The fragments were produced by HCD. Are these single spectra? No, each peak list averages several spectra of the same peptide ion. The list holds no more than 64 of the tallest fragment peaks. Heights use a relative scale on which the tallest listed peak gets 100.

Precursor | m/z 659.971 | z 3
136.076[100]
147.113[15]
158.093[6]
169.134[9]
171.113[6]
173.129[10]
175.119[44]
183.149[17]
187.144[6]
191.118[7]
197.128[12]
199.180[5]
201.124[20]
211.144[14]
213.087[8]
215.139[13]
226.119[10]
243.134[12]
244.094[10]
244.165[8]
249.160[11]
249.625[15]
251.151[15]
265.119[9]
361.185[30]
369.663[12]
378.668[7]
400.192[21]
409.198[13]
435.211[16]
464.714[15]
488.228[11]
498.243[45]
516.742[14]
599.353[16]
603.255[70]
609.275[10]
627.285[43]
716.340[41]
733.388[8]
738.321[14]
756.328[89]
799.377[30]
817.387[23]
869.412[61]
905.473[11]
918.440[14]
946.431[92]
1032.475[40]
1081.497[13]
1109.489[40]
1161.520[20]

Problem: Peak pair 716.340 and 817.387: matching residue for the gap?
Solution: The gap equals 101.047 and corresponds to threonine (T), which has a residue mass of 101.048.

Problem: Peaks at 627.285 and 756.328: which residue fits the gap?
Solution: The step is 129.043; glutamate (E) has residue mass 129.043 and matches it.

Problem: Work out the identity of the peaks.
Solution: {"Y immonium": 136.08, "y1-NH3": 158.09, "y1": 175.12, "int. LT-CO": 187.14, "int. LT-H2O": 197.13, "int. LT": 215.14, "int. LE": 243.13, "y4++": 249.63, "y3": 361.19, "y6-H2O++": 369.66, "y6++": 378.67, "b7-H2O++": 400.19, "b7++": 409.20, "y7++": 435.21, "b8-H2O++": 464.71, "b4": 488.23, "y4": 498.24, "y8++": 516.74, "b5": 603.26, "y5-H2O": 609.28, "y5": 627.29, "b6": 716.34, "y6-H2O": 738.32, "y6": 756.33, "b7-H2O": 799.38, "b7": 817.39, "y7": 869.41, "a8": 918.44, "b8": 946.43, "y8": 1032.48, "a9": 1081.50, "b9": 1109.49, "y9": 1161.52}

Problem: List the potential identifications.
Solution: {"RMAEDLTEYLEEHGER": "99%"}

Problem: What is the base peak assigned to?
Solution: Assignment for m/z 136.076: Y immonium, i.e. the immonium ion of tyrosine.

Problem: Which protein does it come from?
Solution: UvrABC system protein B (uvrB, P0A8F8), residues 457 to 472.

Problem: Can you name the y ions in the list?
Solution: y1, y3, y4, y5, y6, y7, y8 and y9.

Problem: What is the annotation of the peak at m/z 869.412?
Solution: The identity of the m/z 869.412 peak is y7: the last 7 residues (LEEHGER), charge 1+.